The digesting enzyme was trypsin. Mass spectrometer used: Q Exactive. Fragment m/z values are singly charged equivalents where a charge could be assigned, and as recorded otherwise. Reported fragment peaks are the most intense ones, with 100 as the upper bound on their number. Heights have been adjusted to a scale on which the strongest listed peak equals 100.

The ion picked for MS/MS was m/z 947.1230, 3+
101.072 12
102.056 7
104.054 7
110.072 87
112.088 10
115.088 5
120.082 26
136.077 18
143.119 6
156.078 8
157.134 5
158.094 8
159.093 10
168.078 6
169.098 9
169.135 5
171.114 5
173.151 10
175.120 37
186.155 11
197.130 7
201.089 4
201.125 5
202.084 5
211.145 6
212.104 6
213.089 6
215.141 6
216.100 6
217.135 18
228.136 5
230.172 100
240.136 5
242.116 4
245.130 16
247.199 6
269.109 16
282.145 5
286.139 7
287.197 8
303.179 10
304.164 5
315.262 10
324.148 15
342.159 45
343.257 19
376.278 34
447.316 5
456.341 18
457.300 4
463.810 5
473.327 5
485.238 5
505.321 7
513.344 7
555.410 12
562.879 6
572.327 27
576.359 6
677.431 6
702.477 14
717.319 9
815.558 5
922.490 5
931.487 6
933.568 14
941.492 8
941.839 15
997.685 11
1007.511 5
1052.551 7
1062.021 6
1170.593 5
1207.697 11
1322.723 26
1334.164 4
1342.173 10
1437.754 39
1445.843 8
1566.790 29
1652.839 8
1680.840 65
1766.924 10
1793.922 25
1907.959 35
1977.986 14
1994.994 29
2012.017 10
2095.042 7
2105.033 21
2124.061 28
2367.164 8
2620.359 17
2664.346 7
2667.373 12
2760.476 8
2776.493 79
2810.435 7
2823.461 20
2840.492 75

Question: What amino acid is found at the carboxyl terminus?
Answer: Tryptophan, written W.

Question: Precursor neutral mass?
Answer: A neutral mass of 2838.347 Da follows from (m/z − 1.00728) × 3.

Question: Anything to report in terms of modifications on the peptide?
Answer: Yes. What should be reported: a TMT 6/10/11-plex tag on the N-terminus and a TMT 6/10/11-plex tag on K7.

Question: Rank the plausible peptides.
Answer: [TMT6plex]-GGLDFMK[TMT6plex]DDENINSQPFMHW
Match probability: 0.99

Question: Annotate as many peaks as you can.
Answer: 101.072: imm(Q); 102.056: imm(E); 104.054: imm(M); 110.072: imm(H); 120.082: imm(F); 159.093: imm(W); 230.172: tag ion; 286.139: internal GLD; 287.197: b_1+; 324.148: y_2-H2O+; 342.159: y_2+; 457.300: b_3+; 572.327: b_4+; 717.319: y_5+; 1062.021: b_15++; 1207.697: b_7+; 1322.723: b_8+; 1437.754: b_9+; 1566.790: b_10+; 1652.839: a_11+; 1680.840: b_11+; 1793.922: b_12+; 1907.959: b_13+; 1977.986: b_14-NH3+; 1994.994: b_14+; 2105.033: b_15-H2O+; 2367.164: b_17+

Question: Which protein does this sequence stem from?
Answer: Ribulose bisphosphate carboxylase large chain, chromosomal (cbbL1, Q0K1E0), residues 198 to 217 (not unique: other genes encoding it, 1).